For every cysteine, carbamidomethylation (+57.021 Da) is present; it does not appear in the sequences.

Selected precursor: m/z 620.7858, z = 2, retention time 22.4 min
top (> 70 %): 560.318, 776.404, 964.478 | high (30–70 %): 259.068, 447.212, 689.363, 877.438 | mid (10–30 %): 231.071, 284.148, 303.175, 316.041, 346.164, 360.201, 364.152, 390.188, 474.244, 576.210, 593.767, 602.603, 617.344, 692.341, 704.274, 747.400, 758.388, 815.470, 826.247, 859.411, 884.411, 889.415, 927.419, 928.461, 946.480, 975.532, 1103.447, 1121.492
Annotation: 303.175 = y3 | 360.201 = y4 | 560.318 = y6 | 689.363 = y7 | 758.388 = y8-18 | 776.404 = y8 | 877.438 = y9 | 946.480 = y10-18 | 964.478 = y10
Match: EM(+15.99)STSELSGGAR (secure)
Formula: C47H81N15O22S | Precursor mass error: +13.6 ppm | Intensity explained: 51% | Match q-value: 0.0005 | Neutral mass: 1239.557 Da | Order not shown by the fragments: E1-M2, L7-S8, G10-R12

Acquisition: Biological source: Arabidopsis thaliana. Digestion enzyme: trypsin. The instrument used was TripleTOF 5600.